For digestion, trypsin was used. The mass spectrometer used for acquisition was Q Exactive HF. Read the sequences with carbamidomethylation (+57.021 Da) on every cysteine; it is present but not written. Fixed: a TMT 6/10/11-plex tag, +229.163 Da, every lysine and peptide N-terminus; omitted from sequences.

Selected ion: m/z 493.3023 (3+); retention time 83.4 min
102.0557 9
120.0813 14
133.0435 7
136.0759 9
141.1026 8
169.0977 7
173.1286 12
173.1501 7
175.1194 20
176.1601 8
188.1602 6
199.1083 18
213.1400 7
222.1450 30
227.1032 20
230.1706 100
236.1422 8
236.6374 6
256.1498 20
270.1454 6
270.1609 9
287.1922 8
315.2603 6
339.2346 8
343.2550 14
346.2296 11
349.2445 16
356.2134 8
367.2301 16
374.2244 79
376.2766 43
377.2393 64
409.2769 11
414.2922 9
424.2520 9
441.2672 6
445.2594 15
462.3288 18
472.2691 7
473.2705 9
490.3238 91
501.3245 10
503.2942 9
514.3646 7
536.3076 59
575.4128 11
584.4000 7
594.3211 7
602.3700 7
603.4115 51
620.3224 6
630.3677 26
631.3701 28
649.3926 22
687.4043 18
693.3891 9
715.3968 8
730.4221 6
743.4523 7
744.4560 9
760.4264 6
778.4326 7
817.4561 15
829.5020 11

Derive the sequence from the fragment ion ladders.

Precursor at m/z 493.3023 and 3+, hence neutral mass 1476.885 Da.

For the y series, read from the C-terminus and start from water plus a proton (19.018):
y1 376.2766: +357.2588 = K(+229.16)
y2 536.3076: +160.0310 = C(+57.02)
y3 649.3926: +113.0850 = L/I
y4 778.4326: +129.0400 = E
The last y ion falls 699.46 short of MH+, which corresponds to unidentified residues

The b series goes from the N-terminus, and its starting value is a proton (1.007):
b1 377.2393: +376.2320 = F with the terminal +229.16
b2 490.3238: +113.0845 = L/I
b3 603.4115: +113.0877 = L/I
b5 829.5020: +226.0905 = a gap (could be E + P, in either order)
Mass difference, last b ion to MH+ minus H2O: 630.38 = unidentified residues

The complement of y 778.4326 lies 97.06 from b 603.4115: P

The sequence assigned to this spectrum is FLIPELCK, and its computed mass is 1476.878 Da. The masses do not tell L from I, so that choice is not read from the ladders.

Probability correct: 99%
Fragment annotation: y1 (376.2766), y2 (536.3076), y3 (649.3926), y4 (778.4326), b1 (377.2393), b2 (490.3238), b3 (603.4115), b5 (829.5020), y4-H2O (760.4264), a1 (349.2445), a2 (462.3288), a3 (575.4128), imm(E) (102.0557), imm(F) (120.0813), imm(C(cam)) (133.0435), cleaved tag (230.1706)